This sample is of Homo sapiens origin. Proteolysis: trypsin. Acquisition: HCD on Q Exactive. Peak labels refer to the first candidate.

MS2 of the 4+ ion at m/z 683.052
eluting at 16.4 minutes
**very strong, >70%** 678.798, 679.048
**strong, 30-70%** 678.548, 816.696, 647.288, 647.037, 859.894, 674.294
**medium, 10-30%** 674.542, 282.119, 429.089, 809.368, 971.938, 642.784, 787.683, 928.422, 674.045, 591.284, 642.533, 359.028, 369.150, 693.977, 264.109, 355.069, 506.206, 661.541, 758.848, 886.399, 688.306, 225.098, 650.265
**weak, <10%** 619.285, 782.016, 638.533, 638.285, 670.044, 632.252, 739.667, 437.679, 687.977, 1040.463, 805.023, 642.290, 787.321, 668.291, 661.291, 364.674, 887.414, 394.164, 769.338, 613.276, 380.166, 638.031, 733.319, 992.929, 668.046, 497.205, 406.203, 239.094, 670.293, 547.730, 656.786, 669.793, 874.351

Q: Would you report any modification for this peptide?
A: Modifications to report: none.

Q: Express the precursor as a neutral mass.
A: Multiplying (m/z − 1.00728) by 4 gives a neutral mass of 2728.179 Da.

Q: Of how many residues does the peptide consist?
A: 27 residues.

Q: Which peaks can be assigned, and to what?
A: 678.798 [precursor-NH3++++]; 679.048 [precursor-NH3++++ isotope]; 678.548 [precursor-H2O++++]; 816.696 [y24+++]; 647.288 [y25++++ isotope]; 647.037 [y25++++]; 859.894 [y17++]; 282.119 [b3+]; 809.368 [y16++]; 971.938 [y19++]; 642.784 [y13-NH3++]; 787.683 [y23+++]; 928.422 [y18++]; 591.284 [y6+]; 369.150 [b4+]; 693.977 [y20+++]; 264.109 [b3-H2O+]; 506.206 [b10++]; 661.541 [y26++++ isotope]; 758.848 [y15++]; 225.098 [int. HS]; 650.265 [b7+]; 619.285 [y18+++]; 632.252 [b7-H2O+]; 739.667 [y21+++]; 437.679 [b9++]; 1040.463 [y20++]; 642.290 [y13-H2O++]; 787.321 [b8+]; 661.291 [y26++++]; 364.674 [y7++]; 394.164 [b8++]; 497.205 [b10-H2O++]; 406.203 [y4+]; 547.730 [b11-H2O++]; 874.351 [b9+]

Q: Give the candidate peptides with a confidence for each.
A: SGHSGSHHSHTTSQGRSDASHGQSGSR
Conf.: 99%